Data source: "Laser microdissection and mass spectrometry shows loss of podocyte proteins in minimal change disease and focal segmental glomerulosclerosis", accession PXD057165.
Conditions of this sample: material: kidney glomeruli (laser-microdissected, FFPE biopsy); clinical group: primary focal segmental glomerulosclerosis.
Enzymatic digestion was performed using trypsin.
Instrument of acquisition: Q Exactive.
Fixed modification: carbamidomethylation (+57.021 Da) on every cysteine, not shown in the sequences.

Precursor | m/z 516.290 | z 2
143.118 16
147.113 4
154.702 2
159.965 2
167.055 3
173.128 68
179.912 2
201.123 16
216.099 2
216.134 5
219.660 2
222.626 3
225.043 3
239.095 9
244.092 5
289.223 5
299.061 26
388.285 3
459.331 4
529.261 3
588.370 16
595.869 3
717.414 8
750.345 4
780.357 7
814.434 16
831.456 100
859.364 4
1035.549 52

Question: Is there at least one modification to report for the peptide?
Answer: Yes, list methylation on K8.

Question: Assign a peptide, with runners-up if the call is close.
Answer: SLNEEAVK(+14.02)K (prob. 0.85)

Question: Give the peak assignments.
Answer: 147.113 = y_1, 289.223 = y_2, 459.331 = y_4, 588.370 = y_5, 717.414 = y_6, 831.456 = y_7, 201.123 = b_2, 814.434 = y_7-NH3, 173.128 = a_2, 216.099 = int. NE-CO, 244.092 = int. NE

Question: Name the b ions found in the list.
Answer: b2.

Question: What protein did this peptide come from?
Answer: Alpha-2-macroglobulin (A2M, P01023), residues 1169 to 1177.

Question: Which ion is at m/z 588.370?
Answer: m/z 588.370 corresponds to y_5, i.e. the last 5 residues (EAVKK), charge 1+.